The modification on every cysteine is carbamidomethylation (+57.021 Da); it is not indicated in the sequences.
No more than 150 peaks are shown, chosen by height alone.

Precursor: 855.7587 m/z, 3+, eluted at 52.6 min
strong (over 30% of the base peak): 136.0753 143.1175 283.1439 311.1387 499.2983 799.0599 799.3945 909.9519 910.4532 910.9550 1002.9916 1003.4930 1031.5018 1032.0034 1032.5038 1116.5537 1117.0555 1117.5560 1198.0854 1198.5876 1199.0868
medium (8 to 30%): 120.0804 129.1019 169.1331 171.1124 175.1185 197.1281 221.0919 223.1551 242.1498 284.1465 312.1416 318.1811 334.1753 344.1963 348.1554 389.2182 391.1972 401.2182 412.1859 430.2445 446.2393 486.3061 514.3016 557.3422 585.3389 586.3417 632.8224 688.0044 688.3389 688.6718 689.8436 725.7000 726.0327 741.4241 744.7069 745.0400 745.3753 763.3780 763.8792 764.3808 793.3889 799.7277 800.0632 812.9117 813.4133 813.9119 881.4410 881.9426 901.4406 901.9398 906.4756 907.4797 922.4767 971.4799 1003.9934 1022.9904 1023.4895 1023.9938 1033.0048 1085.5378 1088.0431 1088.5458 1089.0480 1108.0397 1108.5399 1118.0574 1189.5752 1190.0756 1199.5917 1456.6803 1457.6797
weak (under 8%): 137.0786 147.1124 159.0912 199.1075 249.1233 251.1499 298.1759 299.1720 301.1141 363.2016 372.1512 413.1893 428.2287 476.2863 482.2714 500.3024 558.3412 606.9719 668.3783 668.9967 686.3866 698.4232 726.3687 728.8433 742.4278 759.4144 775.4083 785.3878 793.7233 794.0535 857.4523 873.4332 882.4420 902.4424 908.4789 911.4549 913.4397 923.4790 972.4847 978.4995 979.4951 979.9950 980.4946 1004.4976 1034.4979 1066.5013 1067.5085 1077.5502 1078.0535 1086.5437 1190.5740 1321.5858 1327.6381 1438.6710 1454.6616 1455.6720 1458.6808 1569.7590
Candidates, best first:
* AVYGLGWGHVFNHRDDLEPINR [99%]
Molecular formula: C116H169N35O32
Backbone bonds with an ion: 15 of 21
Precursor neutral mass: 2564.254 Da
Residues whose order the peaks leave open: A1-V2, H13-R14, L17-E18, P19-N21
Peak labels:
imm(F): 120.0804
imm(Y): 136.0753
imm(Y) M+1: 137.0786
a2: 143.1175
imm(W): 159.0912
b2: 171.1124
y1: 175.1185
int(YG): 221.0919
b3: 334.1753
a4: 363.2016
b4: 391.1972
y4-NH3: 482.2714
y4: 499.2983
y4 M+1: 500.3024
y10++: 632.8224
y11++: 689.8436
y6: 741.4241
y6 M+1: 742.4278
y19+++: 744.7069
y19+++ M+1: 745.0400
y19+++ M+2: 745.3753
y12++: 763.3780
y12++ M+1: 763.8792
y12++ M+2: 764.3808
y20+++: 799.0599
y20+++ M+1: 799.3945
y20+++ M+2: 799.7277
y20+++ M+3: 800.0632
y13++: 812.9117
y13++ M+1: 813.4133
y13++ M+2: 813.9119
y14++: 881.4410
y14++ M+1: 881.9426
y14++ M+2: 882.4420
y15-NH3++: 901.4406
y15-NH3++ M+1: 901.9398
y15-NH3++ M+2: 902.4424
y15++: 909.9519
y15++ M+1: 910.4532
y15++ M+2: 910.9550
y15++ M+3: 911.4549
y8: 971.4799
y8 M+1: 972.4847
y16++: 1002.9916
y16++ M+1: 1003.4930
y16++ M+2: 1003.9934
y16++ M+3: 1004.4976
y17-NH3++: 1022.9904
y17-NH3++ M+1: 1023.4895
y17-NH3++ M+2: 1023.9938
y17++: 1031.5018
y17++ M+1: 1032.0034
y17++ M+2: 1032.5038
y17++ M+3: 1033.0048
y18++: 1088.0431
y18++ M+1: 1088.5458
y18++ M+2: 1089.0480
y19-NH3++: 1108.0397
y19-NH3++ M+1: 1108.5399
y19++: 1116.5537
y19++ M+1: 1117.0555
y19++ M+2: 1117.5560
y19++ M+3: 1118.0574
y20-NH3++: 1189.5752
y20-NH3++ M+1: 1190.0756
y20-NH3++ M+2: 1190.5740
y20++: 1198.0854
y20++ M+1: 1198.5876
y20++ M+2: 1199.0868
y20++ M+3: 1199.5917

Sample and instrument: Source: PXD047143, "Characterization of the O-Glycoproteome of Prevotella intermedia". Organism of origin: Prevotella intermedia ATCC 25611 = DSM 20706. Experimental condition: strain: ATCC 25611. Protein cleavage by trypsin. For these measurements the instrument was Orbitrap Fusion Lumos.